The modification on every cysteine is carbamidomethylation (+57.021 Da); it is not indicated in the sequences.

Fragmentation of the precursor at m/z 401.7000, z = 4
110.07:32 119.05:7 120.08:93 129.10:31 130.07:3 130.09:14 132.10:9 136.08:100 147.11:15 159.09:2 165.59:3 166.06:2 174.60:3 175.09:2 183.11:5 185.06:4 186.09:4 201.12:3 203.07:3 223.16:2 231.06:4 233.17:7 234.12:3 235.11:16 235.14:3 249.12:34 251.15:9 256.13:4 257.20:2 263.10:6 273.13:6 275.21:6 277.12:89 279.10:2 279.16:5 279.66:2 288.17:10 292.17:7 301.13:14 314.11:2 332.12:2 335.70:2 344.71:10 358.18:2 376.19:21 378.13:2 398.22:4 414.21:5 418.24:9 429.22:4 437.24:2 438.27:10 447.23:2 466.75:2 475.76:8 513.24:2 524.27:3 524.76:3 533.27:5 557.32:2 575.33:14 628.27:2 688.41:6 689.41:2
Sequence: FEVYDDFLHYKK (confident, 99%)
Chemical formula: C78H106N16O21 | Mass error: -0.6 ppm | Source protein: Dipeptidyl peptidase 1 (CTSC, P53634) | Protein's organism: Homo sapiens | Measured neutral mass: 1602.771 Da | Order taken from the database: F1-E2
Fragment assignments: Y immonium = 136.08 | F immonium = 120.08 | b(2) = 277.12 | a(2) = 249.12 | H immonium = 110.07 | y(1)-H2O = 129.10 | b(3) = 376.19 | internal DF-CO = 235.11 | y(1) = 147.11 | internal HY = 301.13 | y(4) = 575.33 | y(1)-NH3 = 130.09 | y(3) = 438.27 | y(4)^2 = 288.17 | y(5)^2 = 344.71 | internal LH = 251.15 | y(6)^2 = 418.24 | y(7)^2 = 475.76 | internal YK = 292.17 | internal HY-CO = 273.13 | y(2) = 275.21 | internal DF = 263.10 | y(5) = 688.41 | y(8)^2 = 533.27 | y(6)^3 = 279.16 | internal LHY = 414.21 | internal FLH = 398.22 | internal DD = 231.06 | internal HYK = 429.22 | y(8)-H2O^2 = 524.27 | y(8)-NH3^2 = 524.76 | internal DD-CO = 203.07 | internal DDF = 378.13 | y(7)-H2O^2 = 466.75 | y(4)-H2O = 557.32 | internal YD = 279.10 | internal DFLH = 513.24 | internal LH-CO = 223.16 | y(2)-H2O = 257.20 | b(3)-H2O = 358.18

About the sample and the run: Source organism: Homo sapiens. Ions fragmented via HCD.